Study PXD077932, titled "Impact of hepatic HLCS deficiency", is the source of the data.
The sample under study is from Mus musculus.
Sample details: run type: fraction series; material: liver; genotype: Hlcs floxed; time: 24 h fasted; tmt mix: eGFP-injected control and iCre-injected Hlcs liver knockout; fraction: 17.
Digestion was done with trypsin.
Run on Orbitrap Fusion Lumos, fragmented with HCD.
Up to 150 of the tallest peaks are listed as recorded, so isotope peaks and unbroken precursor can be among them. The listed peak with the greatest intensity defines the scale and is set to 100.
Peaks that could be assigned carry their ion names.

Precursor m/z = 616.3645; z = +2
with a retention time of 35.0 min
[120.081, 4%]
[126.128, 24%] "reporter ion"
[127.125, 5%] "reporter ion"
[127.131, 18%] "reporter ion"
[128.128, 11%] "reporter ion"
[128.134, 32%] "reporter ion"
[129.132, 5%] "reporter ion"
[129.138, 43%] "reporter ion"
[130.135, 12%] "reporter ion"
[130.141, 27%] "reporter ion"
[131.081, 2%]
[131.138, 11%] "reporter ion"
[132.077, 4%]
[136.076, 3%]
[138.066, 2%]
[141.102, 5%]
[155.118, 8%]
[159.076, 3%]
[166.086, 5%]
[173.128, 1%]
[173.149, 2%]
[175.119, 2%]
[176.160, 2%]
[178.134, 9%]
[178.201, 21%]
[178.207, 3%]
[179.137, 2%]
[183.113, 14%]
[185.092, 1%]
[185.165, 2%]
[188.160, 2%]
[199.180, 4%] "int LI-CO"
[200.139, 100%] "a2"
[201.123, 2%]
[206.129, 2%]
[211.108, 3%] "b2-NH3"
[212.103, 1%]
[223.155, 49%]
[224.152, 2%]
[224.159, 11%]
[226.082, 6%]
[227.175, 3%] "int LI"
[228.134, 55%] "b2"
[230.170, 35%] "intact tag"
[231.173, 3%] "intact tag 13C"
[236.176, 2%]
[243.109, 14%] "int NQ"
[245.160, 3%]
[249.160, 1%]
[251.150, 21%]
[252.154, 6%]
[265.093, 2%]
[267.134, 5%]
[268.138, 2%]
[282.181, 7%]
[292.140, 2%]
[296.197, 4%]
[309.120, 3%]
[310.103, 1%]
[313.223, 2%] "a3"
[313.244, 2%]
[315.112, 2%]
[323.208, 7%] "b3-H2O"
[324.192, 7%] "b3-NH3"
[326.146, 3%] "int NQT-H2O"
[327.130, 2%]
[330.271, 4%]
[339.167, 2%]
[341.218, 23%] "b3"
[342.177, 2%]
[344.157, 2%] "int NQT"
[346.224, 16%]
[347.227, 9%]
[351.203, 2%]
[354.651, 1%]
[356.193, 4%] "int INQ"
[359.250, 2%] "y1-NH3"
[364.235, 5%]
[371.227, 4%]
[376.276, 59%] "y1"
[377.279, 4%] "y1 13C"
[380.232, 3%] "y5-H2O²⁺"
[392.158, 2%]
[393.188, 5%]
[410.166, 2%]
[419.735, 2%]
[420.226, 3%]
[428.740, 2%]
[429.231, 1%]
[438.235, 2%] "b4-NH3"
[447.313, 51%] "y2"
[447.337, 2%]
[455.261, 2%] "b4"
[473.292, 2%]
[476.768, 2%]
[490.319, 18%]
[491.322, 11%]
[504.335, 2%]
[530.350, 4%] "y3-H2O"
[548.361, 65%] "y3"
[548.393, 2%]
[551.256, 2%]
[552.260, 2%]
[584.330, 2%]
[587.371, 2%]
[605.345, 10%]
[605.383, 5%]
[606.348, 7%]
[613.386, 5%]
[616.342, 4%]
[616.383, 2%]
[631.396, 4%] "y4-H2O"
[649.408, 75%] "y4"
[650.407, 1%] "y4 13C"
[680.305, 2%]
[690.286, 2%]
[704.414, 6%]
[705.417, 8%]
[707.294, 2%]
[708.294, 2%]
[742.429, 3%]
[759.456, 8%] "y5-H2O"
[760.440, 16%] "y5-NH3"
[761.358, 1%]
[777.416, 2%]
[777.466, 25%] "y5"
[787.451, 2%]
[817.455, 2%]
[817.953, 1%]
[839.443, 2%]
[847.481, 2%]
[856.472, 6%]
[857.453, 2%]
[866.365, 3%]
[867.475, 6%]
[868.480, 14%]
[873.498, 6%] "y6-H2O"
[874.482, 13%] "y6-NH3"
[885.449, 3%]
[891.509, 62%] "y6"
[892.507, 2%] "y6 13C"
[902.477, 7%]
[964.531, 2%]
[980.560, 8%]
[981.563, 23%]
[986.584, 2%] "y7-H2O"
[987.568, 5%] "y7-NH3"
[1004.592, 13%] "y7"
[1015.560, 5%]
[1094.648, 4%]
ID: NLINQTTAK(+229.16)
ID confidence: 99%
Modifications: a TMT 6/10/11-plex tag on K9 | Elemental formula: C50[13C]4H95N14[15N]O17 | Monoisotopic mass: 1230.7135 Da | Mass error: +0.8 ppm | Share of listed intensity explained: 64% | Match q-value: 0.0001